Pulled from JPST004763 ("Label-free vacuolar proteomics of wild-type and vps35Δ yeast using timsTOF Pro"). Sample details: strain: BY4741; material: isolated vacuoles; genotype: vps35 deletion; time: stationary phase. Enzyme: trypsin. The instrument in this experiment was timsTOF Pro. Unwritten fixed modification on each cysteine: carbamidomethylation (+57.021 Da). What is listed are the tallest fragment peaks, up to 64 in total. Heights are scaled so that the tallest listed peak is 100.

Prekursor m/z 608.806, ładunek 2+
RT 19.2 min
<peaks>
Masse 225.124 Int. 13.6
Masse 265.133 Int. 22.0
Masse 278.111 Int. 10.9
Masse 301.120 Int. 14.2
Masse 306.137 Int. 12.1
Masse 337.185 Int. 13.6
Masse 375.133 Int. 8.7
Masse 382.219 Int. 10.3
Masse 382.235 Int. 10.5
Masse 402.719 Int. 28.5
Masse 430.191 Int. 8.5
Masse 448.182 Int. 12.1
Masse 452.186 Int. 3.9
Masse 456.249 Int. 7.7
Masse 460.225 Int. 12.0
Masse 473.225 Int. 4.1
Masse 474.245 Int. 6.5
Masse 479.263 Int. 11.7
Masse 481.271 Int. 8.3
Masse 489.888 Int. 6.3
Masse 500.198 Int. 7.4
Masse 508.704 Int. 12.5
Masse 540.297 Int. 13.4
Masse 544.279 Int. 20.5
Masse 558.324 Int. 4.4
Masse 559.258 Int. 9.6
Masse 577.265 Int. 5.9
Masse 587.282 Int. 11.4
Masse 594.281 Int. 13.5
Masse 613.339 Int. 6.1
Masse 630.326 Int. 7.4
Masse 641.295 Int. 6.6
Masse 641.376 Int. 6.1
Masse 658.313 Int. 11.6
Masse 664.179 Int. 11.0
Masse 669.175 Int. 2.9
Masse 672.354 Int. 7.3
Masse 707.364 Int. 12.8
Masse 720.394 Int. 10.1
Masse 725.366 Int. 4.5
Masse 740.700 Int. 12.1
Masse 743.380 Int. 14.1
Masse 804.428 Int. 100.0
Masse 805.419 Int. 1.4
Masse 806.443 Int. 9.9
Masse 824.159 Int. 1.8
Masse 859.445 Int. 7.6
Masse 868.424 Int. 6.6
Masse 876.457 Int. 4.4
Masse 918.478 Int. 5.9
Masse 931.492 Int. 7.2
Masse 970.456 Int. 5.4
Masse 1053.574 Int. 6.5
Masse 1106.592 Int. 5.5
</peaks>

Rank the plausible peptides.
[-17.0265]-QLGMPLDFNAK, probability 0.99

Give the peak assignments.
225.124  b(2)+
402.719  y(7)++
448.182  int DFNA
479.263  y(4)+
544.279  y(10)-H2O++
577.265  y(5)-NH3+
587.282  int PLDFN
804.428  y(7)+